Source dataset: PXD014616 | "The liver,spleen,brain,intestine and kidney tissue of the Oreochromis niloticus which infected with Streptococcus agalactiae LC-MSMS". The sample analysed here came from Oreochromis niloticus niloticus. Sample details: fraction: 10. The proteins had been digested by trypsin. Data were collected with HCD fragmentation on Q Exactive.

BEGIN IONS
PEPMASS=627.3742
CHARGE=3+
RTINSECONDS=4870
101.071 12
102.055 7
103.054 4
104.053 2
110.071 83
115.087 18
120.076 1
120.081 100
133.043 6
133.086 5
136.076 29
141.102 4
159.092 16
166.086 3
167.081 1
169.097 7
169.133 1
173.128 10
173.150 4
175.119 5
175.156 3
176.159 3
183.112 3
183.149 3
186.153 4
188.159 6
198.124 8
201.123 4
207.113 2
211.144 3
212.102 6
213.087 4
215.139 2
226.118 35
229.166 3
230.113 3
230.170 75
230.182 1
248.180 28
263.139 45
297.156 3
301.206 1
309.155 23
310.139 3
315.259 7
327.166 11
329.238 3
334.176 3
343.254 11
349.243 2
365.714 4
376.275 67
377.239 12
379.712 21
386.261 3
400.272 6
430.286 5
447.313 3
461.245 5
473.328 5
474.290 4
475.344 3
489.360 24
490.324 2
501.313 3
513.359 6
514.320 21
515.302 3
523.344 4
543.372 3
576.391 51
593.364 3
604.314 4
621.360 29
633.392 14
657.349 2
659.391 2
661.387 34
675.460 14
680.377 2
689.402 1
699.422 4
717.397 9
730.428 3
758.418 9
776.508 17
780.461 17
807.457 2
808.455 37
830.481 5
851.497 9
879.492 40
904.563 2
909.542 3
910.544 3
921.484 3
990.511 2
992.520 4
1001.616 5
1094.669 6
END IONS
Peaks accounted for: y1+ 376.275; y2+ 489.360; y3+ 576.391; y4+ 675.460; y5+ 776.508; y6+ 904.563; y7+ 1001.616; y7++ 501.313; b1+ 343.254; b2+ 400.272; b3+ 514.320; b4+ 661.387; b5+ 808.455; b6+ 879.492; a1+ 315.259; a4+ 633.392; a5+ 780.461; a6+ 851.497; int AP-CO 141.102; int AP 169.097; int TV-CO 173.128; int TV-H2O 183.112; int PQ-CO 198.124; int TV 201.123; int QT-H2O 212.102; int PQ 226.118; int QT 230.113; int APQ 297.156; int PQT-H2O 309.155; int PQT 327.166; imm. Q 101.071; imm. F 120.081; whole tag 230.170
Assignment: [TMT6plex]-LGNFFAPQTVSLK[TMT6plex]
Confidence: near certain
Intensity explained: 58% | Bond coverage: 12 of 12 | Protein: IQ motif containing GTPase activating protein 1 (IQGAP1, A0A669CD18) | Location: 82-94 | Measured neutral mass: 1879.101 Da